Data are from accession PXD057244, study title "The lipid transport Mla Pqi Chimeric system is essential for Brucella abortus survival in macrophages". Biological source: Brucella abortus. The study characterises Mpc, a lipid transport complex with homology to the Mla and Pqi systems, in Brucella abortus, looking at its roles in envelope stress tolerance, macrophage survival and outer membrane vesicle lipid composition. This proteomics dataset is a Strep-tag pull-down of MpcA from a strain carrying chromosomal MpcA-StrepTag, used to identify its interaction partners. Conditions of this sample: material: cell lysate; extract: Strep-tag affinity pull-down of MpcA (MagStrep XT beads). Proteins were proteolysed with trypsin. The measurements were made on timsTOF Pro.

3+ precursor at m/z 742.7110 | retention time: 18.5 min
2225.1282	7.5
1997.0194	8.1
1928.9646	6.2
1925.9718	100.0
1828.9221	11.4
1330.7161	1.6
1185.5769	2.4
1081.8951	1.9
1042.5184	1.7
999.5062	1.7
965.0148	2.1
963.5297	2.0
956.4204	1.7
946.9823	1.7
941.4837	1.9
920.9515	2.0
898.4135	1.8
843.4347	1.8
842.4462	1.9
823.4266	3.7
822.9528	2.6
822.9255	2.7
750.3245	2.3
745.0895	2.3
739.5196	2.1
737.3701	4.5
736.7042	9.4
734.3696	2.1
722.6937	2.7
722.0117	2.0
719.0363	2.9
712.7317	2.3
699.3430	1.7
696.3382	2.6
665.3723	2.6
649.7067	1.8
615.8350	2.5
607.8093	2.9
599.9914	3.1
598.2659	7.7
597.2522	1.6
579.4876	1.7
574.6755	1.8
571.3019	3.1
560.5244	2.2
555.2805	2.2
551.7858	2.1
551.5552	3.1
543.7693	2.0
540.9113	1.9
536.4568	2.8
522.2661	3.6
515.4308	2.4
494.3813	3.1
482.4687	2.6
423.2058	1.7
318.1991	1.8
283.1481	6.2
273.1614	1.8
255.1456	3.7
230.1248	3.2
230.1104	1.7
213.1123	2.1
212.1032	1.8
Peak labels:
1925.9718  y19
1828.9221  y18
736.7042  prec-H2O^3
1997.0194  y20
719.0363  y22^3
665.3723  y12^2
615.8350  y11^2
551.7858  y10^2
734.3696  b16-H2O^2
842.4462  y8
212.1032  b3-H2O
230.1104  b3
1042.5184  y21^2
Peptide candidates:
1. AASAPANGGAEVKPYTPPQASNK | 0.90
Mods: none | Chemical formula: C96H152N28O33 | Precursor error: +1.6 ppm | Explained intensity: 52% | Protein: Peptidase, M23/M37 family (BruAb1_0900, Q57DL9) | Position in protein: 263-285 | Species: Brucella abortus | Measured neutral mass: 2225.111 Da